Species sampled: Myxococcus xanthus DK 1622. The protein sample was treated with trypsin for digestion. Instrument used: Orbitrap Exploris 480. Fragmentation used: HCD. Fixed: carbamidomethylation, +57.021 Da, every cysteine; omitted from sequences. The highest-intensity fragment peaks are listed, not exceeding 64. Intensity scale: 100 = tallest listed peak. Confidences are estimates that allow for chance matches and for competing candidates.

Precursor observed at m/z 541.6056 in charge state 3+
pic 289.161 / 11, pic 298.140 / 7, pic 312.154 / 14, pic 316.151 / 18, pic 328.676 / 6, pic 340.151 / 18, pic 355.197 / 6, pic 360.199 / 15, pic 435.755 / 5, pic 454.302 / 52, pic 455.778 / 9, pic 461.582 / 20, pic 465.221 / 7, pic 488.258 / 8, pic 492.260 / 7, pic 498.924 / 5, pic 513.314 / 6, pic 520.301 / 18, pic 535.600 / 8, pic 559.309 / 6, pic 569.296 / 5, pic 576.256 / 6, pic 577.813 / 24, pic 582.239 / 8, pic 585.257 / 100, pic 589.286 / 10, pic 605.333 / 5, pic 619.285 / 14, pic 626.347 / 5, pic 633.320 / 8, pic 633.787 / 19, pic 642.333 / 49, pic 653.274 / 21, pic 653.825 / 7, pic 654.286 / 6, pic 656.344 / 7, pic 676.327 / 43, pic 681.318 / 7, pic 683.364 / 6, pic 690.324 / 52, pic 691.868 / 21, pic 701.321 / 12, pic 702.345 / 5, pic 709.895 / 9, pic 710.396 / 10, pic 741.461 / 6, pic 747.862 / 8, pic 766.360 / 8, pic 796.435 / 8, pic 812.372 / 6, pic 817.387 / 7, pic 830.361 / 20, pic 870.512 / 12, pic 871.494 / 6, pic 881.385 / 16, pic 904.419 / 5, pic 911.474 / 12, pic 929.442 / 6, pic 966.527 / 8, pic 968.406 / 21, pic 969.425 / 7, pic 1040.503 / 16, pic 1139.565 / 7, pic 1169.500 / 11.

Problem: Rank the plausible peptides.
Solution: [Gln->pyro-Glu]-QEVEDERKGDPIPK
Assignment confidence: 0.99

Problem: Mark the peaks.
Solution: b10++ = 585.257; y4 = 454.302; b12++ = 690.324; y11++ = 642.333; y10++ = 577.813; y12++ = 691.868; y12+++ = 461.582; b11++ = 633.787; b3 = 340.151; y9++ = 520.301; a3 = 312.154; b10 = 1169.500; y8++ = 455.778; prec-H2O+++ = 535.600; b12-H2O++ = 681.318; b10-H2O++ = 576.256; y6 = 626.347; y10-NH3++ = 569.296
Probably co-isolated: LSDLAQCM[Oxidation]K/2 at m/z 541.25, with b3 = 316.151; y4 = 582.239; y5 = 653.274; y6 = 766.360; y7 = 881.385